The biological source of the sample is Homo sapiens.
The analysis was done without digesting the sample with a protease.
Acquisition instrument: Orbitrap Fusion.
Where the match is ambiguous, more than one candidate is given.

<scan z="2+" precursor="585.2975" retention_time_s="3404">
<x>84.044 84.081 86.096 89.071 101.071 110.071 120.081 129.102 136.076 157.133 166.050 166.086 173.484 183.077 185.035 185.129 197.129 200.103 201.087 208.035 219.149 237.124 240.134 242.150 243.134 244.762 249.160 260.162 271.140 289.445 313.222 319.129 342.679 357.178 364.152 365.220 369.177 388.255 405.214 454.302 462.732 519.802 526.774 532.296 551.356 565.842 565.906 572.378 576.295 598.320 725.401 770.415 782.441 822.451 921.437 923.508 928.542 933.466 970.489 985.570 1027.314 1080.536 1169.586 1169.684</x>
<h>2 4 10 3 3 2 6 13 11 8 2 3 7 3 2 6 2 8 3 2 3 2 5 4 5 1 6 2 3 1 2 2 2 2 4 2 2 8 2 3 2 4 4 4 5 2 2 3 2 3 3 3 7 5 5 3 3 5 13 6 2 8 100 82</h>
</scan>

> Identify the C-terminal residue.
A = alanine.

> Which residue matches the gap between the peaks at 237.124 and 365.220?
Peak-to-peak difference 128.096; matches lysine (K), residue mass 128.095.

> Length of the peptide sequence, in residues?
Number of residues: 10.

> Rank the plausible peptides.
#1 AQAEYIEKFA	0.99

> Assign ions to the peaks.
1169.586 → precursor
970.489 → y8
136.076 → imm Y
86.096 → imm L/I
1080.536 → b9
200.103 → b2
120.081 → imm F
933.466 → b8
84.081 → imm K-NH3
183.077 → b2-NH3
101.071 → imm Q
271.140 → b3
770.415 → y6
576.295 → precursor-H2O(2+)
237.124 → y2
84.044 → imm E-H2O
365.220 → y3

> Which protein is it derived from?
Propionyl-CoA carboxylase beta chain, mitochondrial (PCCB, P05166), residues 482 to 491.

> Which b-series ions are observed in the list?
b2, b3, b8 and b9.